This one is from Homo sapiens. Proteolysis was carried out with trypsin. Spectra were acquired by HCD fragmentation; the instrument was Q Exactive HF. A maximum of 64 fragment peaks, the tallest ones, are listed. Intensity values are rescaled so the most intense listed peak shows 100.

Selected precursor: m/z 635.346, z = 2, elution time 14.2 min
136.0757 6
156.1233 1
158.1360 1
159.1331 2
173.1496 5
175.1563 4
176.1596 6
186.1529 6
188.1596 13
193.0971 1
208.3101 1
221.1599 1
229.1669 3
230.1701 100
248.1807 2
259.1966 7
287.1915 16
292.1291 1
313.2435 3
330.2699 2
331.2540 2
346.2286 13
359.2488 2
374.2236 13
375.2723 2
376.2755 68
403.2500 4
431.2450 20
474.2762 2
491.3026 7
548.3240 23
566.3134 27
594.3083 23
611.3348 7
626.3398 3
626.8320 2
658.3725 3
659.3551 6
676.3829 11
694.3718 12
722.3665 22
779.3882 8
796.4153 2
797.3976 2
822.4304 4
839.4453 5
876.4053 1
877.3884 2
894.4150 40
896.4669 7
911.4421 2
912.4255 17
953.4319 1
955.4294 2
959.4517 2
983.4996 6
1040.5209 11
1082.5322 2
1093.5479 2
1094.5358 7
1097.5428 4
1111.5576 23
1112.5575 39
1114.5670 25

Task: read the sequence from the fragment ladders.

With m/z 635.346 and charge 2+, the precursor has a neutral mass of 1268.677 Da.

Series: y; read from: C-terminus; start: water plus a proton (19.018):
y1 376.2755: +357.2577 = K(+229.16)
y2 491.3026: +115.0271 = D
y3 548.3240: +57.0214 = G
y4 676.3829: +128.0589 = Q
y5 839.4453: +163.0624 = Y
y6 896.4669: +57.0216 = G
y7 983.4996: +87.0327 = S
From the last y ion to the intact peptide (MH+): 286.19 = G with the terminal +229.16

Beginning at a proton (1.007), read the b ions from the N-terminus:
b1 287.1915: +286.1842 = G with the terminal +229.16
b2 374.2236: +87.0321 = S
b3 431.2450: +57.0214 = G
b4 594.3083: +163.0633 = Y
b5 722.3665: +128.0582 = Q
b6 779.3882: +57.0217 = G
b7 894.4150: +115.0268 = D
Gap from the last b ion to MH+ - H2O: 357.26 = K(+229.16)

The matching sequence is [TMT6plex]-GSGYQGDK[TMT6plex], which has a calculated mass of 1268.677 Da.

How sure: confident
Peak annotations: 136.0757: immonium Y, 230.1701: tag ion, 259.1966: a1, 287.1915: b1, 292.1291: internal YQ, 346.2286: a2, 359.2488: y1-NH3, 374.2236: b2, 376.2755: y1, 403.2500: a3, 431.2450: b3, 474.2762: y2-NH3, 491.3026: y2, 548.3240: y3, 566.3134: a4, 594.3083: b4, 626.3398: p-H2O 2+, 626.8320: p-NH3 2+, 658.3725: y4-H2O, 659.3551: y4-NH3, 676.3829: y4, 694.3718: a5, 722.3665: b5, 779.3882: b6, 839.4453: y5, 876.4053: b7-H2O, 877.3884: b7-NH3, 894.4150: b7, 896.4669: y6, 983.4996: y7